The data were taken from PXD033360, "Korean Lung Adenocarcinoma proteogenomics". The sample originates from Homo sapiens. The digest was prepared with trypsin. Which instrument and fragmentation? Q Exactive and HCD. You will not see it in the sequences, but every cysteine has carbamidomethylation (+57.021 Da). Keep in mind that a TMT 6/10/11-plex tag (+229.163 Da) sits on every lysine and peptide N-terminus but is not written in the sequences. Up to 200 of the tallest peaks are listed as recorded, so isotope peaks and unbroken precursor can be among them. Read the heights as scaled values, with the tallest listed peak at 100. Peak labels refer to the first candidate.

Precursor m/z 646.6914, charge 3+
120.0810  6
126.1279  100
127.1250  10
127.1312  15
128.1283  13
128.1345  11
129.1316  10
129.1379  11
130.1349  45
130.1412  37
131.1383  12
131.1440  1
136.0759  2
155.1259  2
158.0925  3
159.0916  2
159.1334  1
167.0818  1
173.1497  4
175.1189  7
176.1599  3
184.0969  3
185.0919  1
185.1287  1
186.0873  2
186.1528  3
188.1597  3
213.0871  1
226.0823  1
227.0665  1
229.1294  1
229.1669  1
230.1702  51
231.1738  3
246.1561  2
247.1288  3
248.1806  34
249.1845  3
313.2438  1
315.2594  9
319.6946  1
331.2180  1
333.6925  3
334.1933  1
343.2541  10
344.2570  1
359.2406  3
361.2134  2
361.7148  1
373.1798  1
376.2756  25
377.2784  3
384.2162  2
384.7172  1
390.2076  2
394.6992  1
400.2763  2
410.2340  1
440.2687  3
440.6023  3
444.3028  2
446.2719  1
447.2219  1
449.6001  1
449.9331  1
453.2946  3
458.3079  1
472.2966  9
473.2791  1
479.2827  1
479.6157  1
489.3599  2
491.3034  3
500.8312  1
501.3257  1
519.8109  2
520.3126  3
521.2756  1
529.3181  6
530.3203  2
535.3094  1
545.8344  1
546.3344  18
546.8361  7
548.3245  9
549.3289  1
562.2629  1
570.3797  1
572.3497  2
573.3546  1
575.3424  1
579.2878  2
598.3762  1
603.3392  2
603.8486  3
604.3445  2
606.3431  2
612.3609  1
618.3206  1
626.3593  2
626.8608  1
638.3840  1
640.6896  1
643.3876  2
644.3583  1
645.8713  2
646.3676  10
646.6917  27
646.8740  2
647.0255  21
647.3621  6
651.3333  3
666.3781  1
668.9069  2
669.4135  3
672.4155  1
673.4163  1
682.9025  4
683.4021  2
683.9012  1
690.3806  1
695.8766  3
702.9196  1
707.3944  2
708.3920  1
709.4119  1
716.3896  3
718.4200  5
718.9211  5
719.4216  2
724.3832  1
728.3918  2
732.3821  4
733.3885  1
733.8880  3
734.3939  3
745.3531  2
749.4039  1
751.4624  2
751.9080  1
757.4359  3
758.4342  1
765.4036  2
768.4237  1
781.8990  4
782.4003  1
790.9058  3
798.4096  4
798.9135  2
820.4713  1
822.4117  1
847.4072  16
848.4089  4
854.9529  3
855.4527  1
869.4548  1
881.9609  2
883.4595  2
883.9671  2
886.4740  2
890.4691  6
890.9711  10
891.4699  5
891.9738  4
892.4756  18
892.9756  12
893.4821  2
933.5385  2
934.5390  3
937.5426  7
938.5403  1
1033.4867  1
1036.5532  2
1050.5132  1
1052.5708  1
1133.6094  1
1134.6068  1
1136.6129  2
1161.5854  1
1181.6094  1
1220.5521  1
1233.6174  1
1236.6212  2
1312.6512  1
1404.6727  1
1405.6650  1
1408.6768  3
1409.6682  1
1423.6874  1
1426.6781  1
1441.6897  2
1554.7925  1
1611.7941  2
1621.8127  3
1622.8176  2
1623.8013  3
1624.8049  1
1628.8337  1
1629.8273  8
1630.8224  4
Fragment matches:
reporter ion 126.13
reporter ion 127.13
reporter ion 127.13
reporter ion 128.13
reporter ion 128.13
reporter ion 129.13
reporter ion 129.14
reporter ion 130.13
reporter ion 130.14
reporter ion 131.14
reporter ion 131.14
immonium W 159.09
intact tag 230.17
intact tag+i 231.17
y2^2 246.16
a1 315.26
b1 343.25
b1+i 344.26
y1 376.28
y1+i 377.28
a2 444.30
y4^2 453.29
b2 472.30
y2 491.30
y5^2 546.33
y5^2+i 546.84
y3 548.32
y3+i 549.33
a3 575.34
b3 603.34
y6^2 603.85
y6^2+i 604.34
precursor-18^3 640.69
precursor^3 646.69
precursor^3+i 647.03
precursor^3+2i 647.36
b7^2 695.88
internal DWKG 716.39
b8^2 724.38
b4 732.38
b4+i 733.39
y8^2 733.89
y8^2+i 734.39
b9^2 781.90
b9^2+i 782.40
y9^2 798.41
y9^2+i 798.91
b5 847.41
b5+i 848.41
b6 1033.49
Putative peptide: IEMEDWKGDK
How sure: 99%
Elemental formula: C78[13C]12H143N16[15N]3O25S
Precursor error: -0.7 ppm
Cleavages seen: 9 of 9
From protein: Fibrinogen beta chain (FGB, P02675)
Taxon: Homo sapiens
Neutral mass: 1937.052 Da
Specificity: one end was not made by the enzyme